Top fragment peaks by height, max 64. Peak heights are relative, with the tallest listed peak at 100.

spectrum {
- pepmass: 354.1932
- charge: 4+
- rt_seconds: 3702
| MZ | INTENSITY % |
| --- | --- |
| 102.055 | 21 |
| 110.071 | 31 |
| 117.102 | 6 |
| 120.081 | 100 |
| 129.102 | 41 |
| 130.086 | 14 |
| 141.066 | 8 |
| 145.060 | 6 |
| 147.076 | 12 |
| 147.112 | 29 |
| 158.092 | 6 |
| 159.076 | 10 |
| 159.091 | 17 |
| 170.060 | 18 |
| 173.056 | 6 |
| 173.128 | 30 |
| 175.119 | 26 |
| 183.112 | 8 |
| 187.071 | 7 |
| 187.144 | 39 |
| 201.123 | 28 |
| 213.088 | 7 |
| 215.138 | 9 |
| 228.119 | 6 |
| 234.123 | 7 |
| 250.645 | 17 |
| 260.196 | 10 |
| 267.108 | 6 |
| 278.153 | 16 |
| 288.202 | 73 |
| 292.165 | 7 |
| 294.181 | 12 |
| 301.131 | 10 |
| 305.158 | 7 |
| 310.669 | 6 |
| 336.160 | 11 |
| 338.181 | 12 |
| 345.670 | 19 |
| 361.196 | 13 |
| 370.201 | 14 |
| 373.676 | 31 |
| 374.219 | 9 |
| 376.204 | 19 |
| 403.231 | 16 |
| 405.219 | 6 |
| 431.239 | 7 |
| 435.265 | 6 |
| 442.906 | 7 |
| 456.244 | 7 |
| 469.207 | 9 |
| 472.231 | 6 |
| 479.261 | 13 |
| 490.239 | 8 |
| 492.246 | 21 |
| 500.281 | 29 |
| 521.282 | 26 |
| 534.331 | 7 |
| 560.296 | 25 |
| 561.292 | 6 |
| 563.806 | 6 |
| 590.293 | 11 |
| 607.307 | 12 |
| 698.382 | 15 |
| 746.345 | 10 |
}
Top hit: SSLHYKPTPDLR - 0.99
Mods: none
Formula: C63H100N18O19
Monoisotopic mass: 1412.7412 Da
Precursor mass error: +1.8 ppm
Intensity explained: 27%
Species: Homo sapiens
Measured neutral mass: 1412.744 Da
Labelled peaks: y1 175.119, y2 288.202, y3 403.231, y4 500.281, y4(2+) 250.645, y6 698.382, y9(2+) 563.806, y9(3+) 376.204, y11(3+) 442.906, y1-NH3 158.092, y5-H2O(2+) 292.165, a2 147.076, int(SLH) 338.181, immonium H 110.071

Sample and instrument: Organism of origin: Homo sapiens. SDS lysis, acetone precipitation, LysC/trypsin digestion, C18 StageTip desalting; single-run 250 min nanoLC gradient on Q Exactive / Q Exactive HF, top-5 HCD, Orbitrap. Conditions of this sample: material: cell line; strain: 59M. Proteins were cut into peptides with trypsin. Fragmentation was carried out by HCD.